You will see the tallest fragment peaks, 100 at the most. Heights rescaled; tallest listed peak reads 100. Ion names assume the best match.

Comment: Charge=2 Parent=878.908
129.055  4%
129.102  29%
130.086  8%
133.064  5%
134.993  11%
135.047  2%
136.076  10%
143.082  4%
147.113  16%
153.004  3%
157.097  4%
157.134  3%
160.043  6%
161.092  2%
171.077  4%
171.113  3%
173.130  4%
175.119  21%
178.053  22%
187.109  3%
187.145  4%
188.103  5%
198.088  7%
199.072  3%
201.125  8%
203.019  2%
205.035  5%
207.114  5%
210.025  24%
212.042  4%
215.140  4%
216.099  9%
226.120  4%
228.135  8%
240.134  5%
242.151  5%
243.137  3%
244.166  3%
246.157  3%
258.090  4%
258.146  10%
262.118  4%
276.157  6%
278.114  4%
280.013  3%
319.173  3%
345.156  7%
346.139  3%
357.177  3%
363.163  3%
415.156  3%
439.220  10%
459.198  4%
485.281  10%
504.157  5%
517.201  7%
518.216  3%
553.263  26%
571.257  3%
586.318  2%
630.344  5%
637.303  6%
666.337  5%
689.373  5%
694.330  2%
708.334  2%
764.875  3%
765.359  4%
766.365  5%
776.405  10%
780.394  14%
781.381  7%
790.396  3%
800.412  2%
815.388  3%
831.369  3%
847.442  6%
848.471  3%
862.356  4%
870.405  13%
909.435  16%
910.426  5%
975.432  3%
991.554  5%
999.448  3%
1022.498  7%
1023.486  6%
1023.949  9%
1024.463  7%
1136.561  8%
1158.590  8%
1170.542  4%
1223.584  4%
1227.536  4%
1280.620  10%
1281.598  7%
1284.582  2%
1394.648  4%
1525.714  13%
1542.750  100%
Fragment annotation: [(129.102, "y1-H2O+"), (130.086, "y1-NH3+"), (136.076, "imm. Y"), (147.113, "y1+"), (188.103, "a2+"), (198.088, "b2-H2O+"), (199.072, "b2-NH3+"), (216.099, "b2+"), (258.146, "y2-H2O+"), (276.157, "y2+"), (345.156, "b3-H2O+"), (346.139, "b3-NH3+"), (357.177, "NLE internal"), (363.163, "b3+"), (439.220, "y3+"), (459.198, "b4-H2O+"), (517.201, "b5-NH3+"), (553.263, "y4+"), (666.337, "y5+"), (780.394, "y6+"), (831.369, "b8-NH3+"), (870.405, "parent-NH3++"), (909.435, "y7+"), (1022.498, "y8+"), (1136.561, "y9+"), (1223.584, "y10+"), (1280.620, "y11+"), (1394.648, "y12+")]
Potential peptides:
1) QSFNGSNLENINYEK [0.99]
PTMs: none; Intensity explained: 34%; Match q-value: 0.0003; Protein: Cell morphogenesis protein PAG1 (TAO3, P40468); Protein positions: 663-677; Protein's organism: Saccharomyces cerevisiae; Residues the ladder does not order: Q1-S2

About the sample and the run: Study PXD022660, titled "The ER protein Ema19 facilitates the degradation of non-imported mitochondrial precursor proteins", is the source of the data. The study's record names Chlamydomonas reinhardtii and Saccharomyces cerevisiae. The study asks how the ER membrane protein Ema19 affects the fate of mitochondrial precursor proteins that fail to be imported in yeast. Protease for the digest: trypsin. Acquired on Q Exactive HF. Multiply charged fragments may be listed at their singly charged m/z, since the data were charge-deconvoluted.